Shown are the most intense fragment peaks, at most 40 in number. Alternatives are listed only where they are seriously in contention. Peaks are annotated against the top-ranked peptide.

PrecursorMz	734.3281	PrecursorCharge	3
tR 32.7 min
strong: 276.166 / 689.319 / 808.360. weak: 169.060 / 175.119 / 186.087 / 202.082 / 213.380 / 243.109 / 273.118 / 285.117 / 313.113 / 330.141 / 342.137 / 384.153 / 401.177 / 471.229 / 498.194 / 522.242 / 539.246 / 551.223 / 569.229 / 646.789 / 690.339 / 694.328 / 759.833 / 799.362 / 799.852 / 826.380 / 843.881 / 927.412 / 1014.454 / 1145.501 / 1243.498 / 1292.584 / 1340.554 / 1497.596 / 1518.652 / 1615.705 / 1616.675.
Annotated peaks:
* 808.36 = y14^2
* 276.17 = y2
* 689.32 = y6
* 759.83 = y13^2
* 843.88 = y15^2
* 186.09 = b2
* 1518.65 = y13
* 569.23 = b7-NH3
* 927.41 = y8
* 1014.45 = y9
* 175.12 = y1
* 826.38 = y7
* 330.14 = b4
* 1145.50 = y10
* 273.12 = b3
* 169.06 = b2-NH3
* 799.85 = y14-NH3^2
* 799.36 = y14-H2O^2
* 1292.58 = y11
* 1615.71 = y14
* 243.11 = internal GGQ
* 646.79 = y11^2
* 498.19 = b6-NH3
* 313.11 = b4-NH3
* 202.08 = internal NS
Best candidate: ANSGGQAPPEFMSTHPSNDTR
Estimated confidence: almost certain
Modifications: none
Mass error: +1.0 ppm
Intensity explained: 81%
Bond coverage: 14 of 20
Observed mass: 2199.962 Da

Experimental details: Organism(s): Maribacter sp. MAR_2009_72. Conditions of this sample: strain: MAR_2009_72 (DSM 29384); material: cells; medium: HaHa_100V with 0.3 g/L casamino acids; treatment: galactose; dose: 2 g/L; time: harvest at OD600 0.25. Peptides were produced with trypsin as the protease. Fragment spectra were generated by HCD and measured on Q Exactive HF.